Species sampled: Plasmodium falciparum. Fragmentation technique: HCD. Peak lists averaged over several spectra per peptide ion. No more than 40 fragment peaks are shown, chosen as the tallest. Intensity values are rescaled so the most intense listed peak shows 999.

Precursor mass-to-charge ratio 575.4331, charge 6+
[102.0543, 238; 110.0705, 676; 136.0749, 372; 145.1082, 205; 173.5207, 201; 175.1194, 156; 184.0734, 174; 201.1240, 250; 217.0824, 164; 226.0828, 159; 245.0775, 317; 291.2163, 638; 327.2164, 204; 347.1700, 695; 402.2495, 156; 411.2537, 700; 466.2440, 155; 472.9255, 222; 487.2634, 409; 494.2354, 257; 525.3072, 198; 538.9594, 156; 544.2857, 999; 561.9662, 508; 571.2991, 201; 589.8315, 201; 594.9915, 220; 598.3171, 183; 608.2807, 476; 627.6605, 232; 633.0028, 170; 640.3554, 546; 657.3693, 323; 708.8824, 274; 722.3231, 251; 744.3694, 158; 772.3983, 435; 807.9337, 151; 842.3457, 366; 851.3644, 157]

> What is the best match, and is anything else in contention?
{"[iTRAQ4plex]-SDFNNENMDELNVS[Phospho]PTHTEIDK[iTRAQ4plex]EEK[iTRAQ4plex]": 0.98}

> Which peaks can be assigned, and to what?
mz,ion
102.0543,imm(E)
110.0705,imm(H)
145.1082,whole tag
217.0824,int. DE-28
245.0775,int. DE
291.2163,y1
347.1700,b2
402.2495,y2-18
411.2537,y4^2+
466.2440,a3
472.9255,y9^3+
494.2354,b3
525.3072,y6^2+
538.9594,y11^3+
589.8315,y7^2+
608.2807,b4
640.3554,y8^2+
708.8824,y9^2+
722.3231,b5
807.9337,y11^2+
851.3644,b6

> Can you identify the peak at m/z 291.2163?
That's y1 at m/z 291.2163, in other words the last residue (K), charge 1+.